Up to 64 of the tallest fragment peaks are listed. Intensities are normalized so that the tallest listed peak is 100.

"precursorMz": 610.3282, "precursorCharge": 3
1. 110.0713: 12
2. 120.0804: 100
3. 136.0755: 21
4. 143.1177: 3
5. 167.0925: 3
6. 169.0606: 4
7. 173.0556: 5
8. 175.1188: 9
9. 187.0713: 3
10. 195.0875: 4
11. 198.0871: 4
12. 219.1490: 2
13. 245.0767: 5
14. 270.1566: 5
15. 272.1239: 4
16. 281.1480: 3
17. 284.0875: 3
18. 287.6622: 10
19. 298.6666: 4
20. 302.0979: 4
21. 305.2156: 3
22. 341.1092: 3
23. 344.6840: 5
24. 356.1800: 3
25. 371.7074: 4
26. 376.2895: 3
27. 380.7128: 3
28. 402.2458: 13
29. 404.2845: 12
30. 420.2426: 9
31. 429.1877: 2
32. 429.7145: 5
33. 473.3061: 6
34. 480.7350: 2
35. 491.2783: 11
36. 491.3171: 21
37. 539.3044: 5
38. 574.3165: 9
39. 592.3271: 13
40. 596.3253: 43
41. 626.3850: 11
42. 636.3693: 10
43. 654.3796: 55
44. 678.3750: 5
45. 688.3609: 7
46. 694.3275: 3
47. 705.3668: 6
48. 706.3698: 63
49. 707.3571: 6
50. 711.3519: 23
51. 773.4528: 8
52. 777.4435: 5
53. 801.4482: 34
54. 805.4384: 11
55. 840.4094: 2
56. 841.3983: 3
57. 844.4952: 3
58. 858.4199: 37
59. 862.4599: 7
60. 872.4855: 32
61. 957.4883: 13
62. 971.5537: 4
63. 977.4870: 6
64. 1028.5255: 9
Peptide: [TMTpro]-VSYFAVFDGHGGIR
Match confidence: confident, 99%
Modifications: a TMTpro tag on the N-terminus; Monoisotopic mass: 1827.9593 Da; Explained intensity: 71%; From protein: Integrin-linked kinase-associated serine/threonine phosphatase 2C (ILKAP, Q9H0C8); Position in protein: 145-158; Residues whose order the peaks leave open: G11-I13
Peak labels:
imm(H) 110.07
imm(F) 120.08
imm(Y) 136.08
internal GH-28 167.09
internal DG 173.06
y1 175.12
internal GH 195.09
y5(2+) 270.16
y6(2+) 298.67
whole tag 305.22
y7(2+) 356.18
a1 376.29
y4 402.25
b1 404.28
y8(2+) 429.71
b2-18 473.31
b2 491.32
y5 539.30
y6 596.33
a3 626.39
b3-18 636.37
b3 654.38
y7-17 694.33
b10-18(2+) 705.37
y7 711.35
a4 773.45
b4 801.45
y8-18 840.41
y8-17 841.40
y8 858.42
b5 872.49
y9 957.49
b6 971.55
y10 1028.53

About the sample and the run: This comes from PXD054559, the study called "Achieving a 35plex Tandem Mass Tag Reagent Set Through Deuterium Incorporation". The sample was taken from Homo sapiens. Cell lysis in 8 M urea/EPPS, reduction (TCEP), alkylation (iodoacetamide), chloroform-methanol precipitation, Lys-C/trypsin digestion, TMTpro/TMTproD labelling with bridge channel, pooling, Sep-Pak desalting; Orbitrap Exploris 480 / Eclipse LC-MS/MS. Conditions of this sample: material: cells. Cleaved with trypsin. The experiment used HCD for fragmentation.